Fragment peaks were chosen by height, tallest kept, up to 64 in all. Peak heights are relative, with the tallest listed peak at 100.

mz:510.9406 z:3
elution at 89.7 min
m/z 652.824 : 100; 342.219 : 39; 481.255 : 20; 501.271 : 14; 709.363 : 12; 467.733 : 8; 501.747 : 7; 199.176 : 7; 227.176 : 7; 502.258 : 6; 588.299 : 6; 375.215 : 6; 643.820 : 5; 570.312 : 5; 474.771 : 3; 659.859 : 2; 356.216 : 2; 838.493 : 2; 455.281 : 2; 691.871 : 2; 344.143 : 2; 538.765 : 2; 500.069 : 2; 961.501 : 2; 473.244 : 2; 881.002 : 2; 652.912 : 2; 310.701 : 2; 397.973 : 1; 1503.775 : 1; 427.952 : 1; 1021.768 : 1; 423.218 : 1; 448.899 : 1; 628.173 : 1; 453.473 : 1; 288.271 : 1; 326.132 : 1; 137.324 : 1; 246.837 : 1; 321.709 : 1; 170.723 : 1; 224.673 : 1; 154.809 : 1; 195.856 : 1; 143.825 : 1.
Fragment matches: 227.176 b2, 326.132 internal EVD-H2O, 344.143 internal EVD, 356.216 b3, 375.215 y6²⁺, 455.281 b4, 473.244 y12³⁺, 481.255 y8²⁺, 538.765 y9²⁺, 570.312 b5, 588.299 y10²⁺, 643.820 y11-H2O²⁺, 652.824 y11²⁺, 709.363 y12²⁺, 961.501 y8
Interpretation: IIEVDPDTKEMLK (very high, 99%)
Modified residues: none
Formula: C67H115N15O23S
Precursor mass error: -0.7 ppm
Matched intensity: 60%
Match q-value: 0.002
From protein: Small ribosomal subunit protein eS17 (RPS17, P08708)
Taxon: Homo sapiens
Residues the ladder does not order: P6-D7, T8-K13

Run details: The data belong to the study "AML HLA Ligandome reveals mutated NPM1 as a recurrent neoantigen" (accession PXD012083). The sample was prepared from Homo sapiens. Note that the peptides were measured with no protease digestion. Fragmentation method: CID.